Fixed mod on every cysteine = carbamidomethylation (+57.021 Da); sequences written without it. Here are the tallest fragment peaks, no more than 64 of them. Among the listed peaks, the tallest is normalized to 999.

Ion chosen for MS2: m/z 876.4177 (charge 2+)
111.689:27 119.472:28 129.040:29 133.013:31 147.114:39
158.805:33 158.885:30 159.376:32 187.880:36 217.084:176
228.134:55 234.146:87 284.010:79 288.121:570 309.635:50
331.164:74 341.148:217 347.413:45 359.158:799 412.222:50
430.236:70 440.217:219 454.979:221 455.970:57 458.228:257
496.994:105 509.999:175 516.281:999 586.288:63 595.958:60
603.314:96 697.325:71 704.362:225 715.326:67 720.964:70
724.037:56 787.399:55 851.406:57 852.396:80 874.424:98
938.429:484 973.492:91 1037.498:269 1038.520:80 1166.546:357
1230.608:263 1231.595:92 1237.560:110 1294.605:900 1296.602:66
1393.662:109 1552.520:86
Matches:
1. SEAAVGAEVSM(ox)TSPGQSK - 99%
Modified residues: oxidation on M11
Mass error: +9.4 ppm
Backbone bonds with an ion: 13 of 17
Source protein: Dual specificity tyrosine-phosphorylation-regulated kinase 4 (DYRK4, Q9NR20)
Location: 489-506
Protein's organism: Homo sapiens
Observed mass: 1750.821 Da
Stretches of unproven order: S1-E2, G6-A7, P14-Q16
Fragment annotation: y1 (147.114) | b2 (217.084) | internal-AVG (228.134) | y2 (234.146) | b3 (288.121) | a4 (331.164) | b4-H2O (341.148) | b4 (359.158) | b5-H2O (440.217) | b5 (458.228) | y5 (516.281) | b7 (586.288) | y6 (603.314) | b8-H2O (697.325) | y7 (704.362) | b8 (715.326) | y8-CH4SO (787.399) | y8 (851.406) | y9 (938.429) | y10 (1037.498) | y11 (1166.546) | y13-CH4SO (1230.608) | y13 (1294.605) | y14 (1393.662)

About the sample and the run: In terms of species, the sample is from Homo sapiens. Protein cleavage by trypsin. Method used for fragmentation: HCD.